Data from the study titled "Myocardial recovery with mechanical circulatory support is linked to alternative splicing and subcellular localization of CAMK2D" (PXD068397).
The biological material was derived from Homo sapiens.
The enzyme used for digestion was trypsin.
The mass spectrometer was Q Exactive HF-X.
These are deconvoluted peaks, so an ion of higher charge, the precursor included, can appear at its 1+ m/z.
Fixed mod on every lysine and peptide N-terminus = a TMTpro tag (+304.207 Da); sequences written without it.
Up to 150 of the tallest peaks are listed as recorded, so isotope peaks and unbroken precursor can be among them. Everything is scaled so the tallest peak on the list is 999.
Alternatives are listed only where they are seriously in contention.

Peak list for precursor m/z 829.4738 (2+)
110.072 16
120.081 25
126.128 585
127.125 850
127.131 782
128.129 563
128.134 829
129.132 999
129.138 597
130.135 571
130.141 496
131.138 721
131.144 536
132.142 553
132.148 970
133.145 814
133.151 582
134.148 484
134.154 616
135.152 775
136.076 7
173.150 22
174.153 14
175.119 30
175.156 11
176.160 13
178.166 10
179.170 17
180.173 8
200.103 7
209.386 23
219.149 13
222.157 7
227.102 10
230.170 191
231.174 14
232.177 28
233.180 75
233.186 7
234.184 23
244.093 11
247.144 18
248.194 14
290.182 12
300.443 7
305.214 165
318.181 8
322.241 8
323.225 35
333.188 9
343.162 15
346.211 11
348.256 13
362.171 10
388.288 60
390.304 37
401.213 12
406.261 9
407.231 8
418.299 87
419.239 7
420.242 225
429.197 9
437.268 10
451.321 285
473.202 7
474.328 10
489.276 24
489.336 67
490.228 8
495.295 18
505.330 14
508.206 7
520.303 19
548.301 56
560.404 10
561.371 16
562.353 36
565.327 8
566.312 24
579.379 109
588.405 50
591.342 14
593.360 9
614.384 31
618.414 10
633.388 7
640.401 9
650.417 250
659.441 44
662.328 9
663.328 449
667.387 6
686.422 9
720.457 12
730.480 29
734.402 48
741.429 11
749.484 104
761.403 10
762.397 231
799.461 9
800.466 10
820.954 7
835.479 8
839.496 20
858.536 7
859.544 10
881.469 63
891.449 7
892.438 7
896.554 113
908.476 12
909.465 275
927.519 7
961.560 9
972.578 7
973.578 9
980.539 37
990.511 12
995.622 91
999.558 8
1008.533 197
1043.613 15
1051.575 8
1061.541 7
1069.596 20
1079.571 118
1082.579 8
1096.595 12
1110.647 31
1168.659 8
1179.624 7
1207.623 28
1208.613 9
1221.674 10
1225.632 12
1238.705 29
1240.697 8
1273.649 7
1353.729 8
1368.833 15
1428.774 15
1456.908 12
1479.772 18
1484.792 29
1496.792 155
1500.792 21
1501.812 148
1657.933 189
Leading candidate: DQN(+0.98)VFVAQK (99%)
PTMs: deamidation on N3 | Chemical formula: C62[13C]14H122N14[15N]4O22 | Error: -0.1 ppm | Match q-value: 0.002 | Protein match: Collagen alpha-3(VI) chain (COL6A3, P12111) | Measured neutral mass: 1656.933 Da | Order not fixed by the main ion series: none
Fragment annotation: imm(F) 120.081, reporter 126.128, reporter 127.125, reporter 127.131, reporter 128.129, reporter 128.134, reporter 129.132, reporter 129.138, reporter 130.135, reporter 130.141, reporter 131.138, reporter 131.144, reporter 132.142, reporter 132.148, reporter 133.145, reporter 133.151, reporter 134.148, reporter 134.154, reporter 135.152, internal AQ 200.103, internal VF-CO 219.149, internal QN(+0.98) 244.093, internal VF 247.144, cleaved tag 305.214, internal FVA 318.181, internal QN(+0.98)V 343.162, internal VFV 346.211, internal N(+0.98)VF 362.171, b1 420.242, y1 451.321, internal QN(+0.98)VF 490.228, a2 520.303, b2 548.301, y2-H2O 561.371, y2-NH3 562.353, y2 579.379, y3-NH3 633.388, y3 650.417, b3 663.328, a4 734.402, y4 749.484, b4 762.397, parent-NH3²⁺ 820.954, a5 881.469, b5-H2O 891.449, b5-NH3 892.438, y5 896.554, b5 909.465, a6 980.539, y6 995.622, b6 1008.533, a7 1051.575, b7 1079.571, y7 1110.647, b8 1207.623, y8-NH3 1221.674, y8 1238.705, parent 1657.933